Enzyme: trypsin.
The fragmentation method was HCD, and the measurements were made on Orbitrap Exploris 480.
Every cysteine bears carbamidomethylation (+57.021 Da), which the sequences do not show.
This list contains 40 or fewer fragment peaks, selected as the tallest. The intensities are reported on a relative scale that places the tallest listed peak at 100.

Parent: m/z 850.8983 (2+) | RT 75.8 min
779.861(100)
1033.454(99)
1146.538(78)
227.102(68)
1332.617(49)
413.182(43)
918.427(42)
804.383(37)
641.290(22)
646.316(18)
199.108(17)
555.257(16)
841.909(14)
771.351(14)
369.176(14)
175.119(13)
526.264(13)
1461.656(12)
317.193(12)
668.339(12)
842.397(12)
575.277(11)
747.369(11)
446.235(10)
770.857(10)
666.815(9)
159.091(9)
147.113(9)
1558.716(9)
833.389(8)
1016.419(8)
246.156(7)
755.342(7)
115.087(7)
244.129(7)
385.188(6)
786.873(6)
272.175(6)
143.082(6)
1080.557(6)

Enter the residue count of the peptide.
Its length is 16 residues.

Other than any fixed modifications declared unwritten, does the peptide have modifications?
Modifications to report: none.

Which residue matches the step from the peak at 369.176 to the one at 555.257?
The spacing of 186.081 matches tryptophan (W), whose residue mass is 186.079.

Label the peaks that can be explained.
y14++ = 779.861, y10 = 1033.454, y11 = 1146.538, internal-PE = 227.102, y12 = 1332.617, internal-PEW = 413.182, y9 = 918.427, y8 = 804.383, internal-PEWLD = 641.290, y6 = 646.316, internal-PE-CO = 199.108, b5 = 555.257, y14-NH3++ = 771.351, b4 = 369.176, y1 = 175.119, internal-PEWL = 526.264, y13 = 1461.656, y3 = 317.193, b6 = 668.339, y5 = 575.277, y7 = 747.369, y4 = 446.235, y14-H2O++ = 770.857, y12++ = 666.815, imm. W = 159.091, y14 = 1558.716, y10-NH3 = 1016.419, y2 = 246.156, a2 = 115.087, b2 = 143.082

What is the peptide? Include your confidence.
AAPEWLDNGTAEEAAR (99%)

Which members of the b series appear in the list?
b2, b4, b5 and b6.

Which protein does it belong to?
Glutathione-S-transferase protein (pRL100335, Q1M7H1, Rhizobium johnstonii), residues 77 to 92 (not unique: other genes encoding it, 1).